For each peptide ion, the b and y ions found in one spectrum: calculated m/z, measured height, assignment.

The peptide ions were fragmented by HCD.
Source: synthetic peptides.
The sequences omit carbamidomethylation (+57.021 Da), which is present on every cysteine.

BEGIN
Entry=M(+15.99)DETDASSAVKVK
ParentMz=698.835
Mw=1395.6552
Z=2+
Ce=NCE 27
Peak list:
147.1128 <230> "y1"
246.1812 <250> "y2"
263.0696 <769> "b2"
374.2762 <410> "y3"
392.1122 <649> "b3"
473.3446 <130> "y4"
493.1599 <260> "b4"
503.2824 <30> "y10(2+)"
544.3817 <80> "y5"
567.8037 <350> "y11(2+)"
608.1868 <220> "b5"
625.3171 <80> "y12(2+)"
625.7821 <90> "b12(2+)"
631.4138 <240> "y6"
679.2239 <120> "b6"
718.4457 <470> "y7"
766.2560 <70> "b7"
789.4828 <569> "y8"
904.5098 <629> "y9"
924.3251 <40> "b9"
1005.5575 <999> "y10"
1023.3936 <150> "b10"
1134.6001 <330> "y11"
1249.6271 <150> "y12"
1250.5569 <200> "b12"
END

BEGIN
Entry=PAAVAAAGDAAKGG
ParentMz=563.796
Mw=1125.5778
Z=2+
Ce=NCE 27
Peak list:
133.0608 <30> "y2"
169.0972 <569> "b2"
240.1343 <999> "b3"
261.1557 <260> "y3"
332.1928 <90> "y4"
339.2027 <619> "b4"
403.2299 <150> "y5"
410.2398 <370> "b5"
481.2769 <290> "b6"
497.7694 <50> "b12(2+)"
518.2569 <50> "y6"
526.2802 <60> "b13(2+)"
552.3140 <190> "b7"
575.2784 <350> "y7"
646.3155 <370> "y8"
717.3526 <549> "y9"
724.3624 <100> "b9"
788.3897 <939> "y10"
795.3995 <100> "b10"
866.4366 <150> "b11"
887.4581 <290> "y11"
958.4952 <440> "y12"
1029.5323 <190> "y13"
END

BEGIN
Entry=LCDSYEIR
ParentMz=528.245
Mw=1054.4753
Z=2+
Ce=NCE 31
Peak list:
175.1190 <120> "y1"
274.1220 <140> "b2"
288.2030 <170> "y2"
389.1489 <30> "b3"
417.2456 <60> "y3"
471.7029 <120> "y7(2+)"
580.3090 <120> "y4"
667.3409 <420> "y5"
782.3679 <999> "y6"
942.3986 <589> "y7"
END

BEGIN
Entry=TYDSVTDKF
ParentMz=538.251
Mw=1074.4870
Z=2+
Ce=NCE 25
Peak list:
166.0863 <60> "y1"
265.1183 <280> "b2"
294.1812 <60> "y2"
380.1452 <120> "b3"
409.2082 <40> "y3"
467.1772 <30> "b4"
487.7269 <40> "y8(2+)"
510.2558 <150> "y4"
566.2457 <20> "b5"
609.3243 <70> "y5"
696.3563 <200> "y6"
782.3203 <20> "b7"
811.3832 <999> "y7"
910.4153 <30> "b8"
974.4465 <80> "y8"
END

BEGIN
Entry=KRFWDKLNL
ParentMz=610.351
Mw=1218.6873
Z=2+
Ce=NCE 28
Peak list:
132.1019 <100> "y1"
246.1448 <380> "y2"
285.2033 <80> "b2"
431.2401 <190> "b6(2+)"
487.3239 <210> "y4"
487.7822 <879> "b7(2+)"
544.8036 <999> "b8(2+)"
602.3508 <539> "y5"
733.3780 <519> "b5"
861.4730 <460> "b6"
935.4985 <100> "y7"
974.5571 <599> "b7"
END

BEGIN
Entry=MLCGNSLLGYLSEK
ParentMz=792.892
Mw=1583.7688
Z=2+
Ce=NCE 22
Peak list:
147.1128 <40> "y1"
245.1318 <210> "b2"
276.1554 <50> "y2"
363.1874 <210> "y3"
405.1625 <240> "b3"
462.1839 <30> "b4"
476.2715 <210> "y4"
576.2269 <70> "b5"
639.3348 <70> "y5"
663.2589 <50> "b6"
670.8294 <999> "y12(2+)"
696.3563 <410> "y6"
727.3714 <200> "y13(2+)"
776.3430 <70> "b7"
809.4404 <290> "y7"
889.4270 <100> "b8"
922.5244 <140> "y8"
1009.5565 <160> "y9"
1109.5118 <70> "b10"
1123.5994 <70> "y10"
1180.6208 <370> "y11"
1222.5958 <60> "b11"
1309.6279 <10> "b12"
1340.6515 <350> "y12"
1438.6705 <10> "b13"
END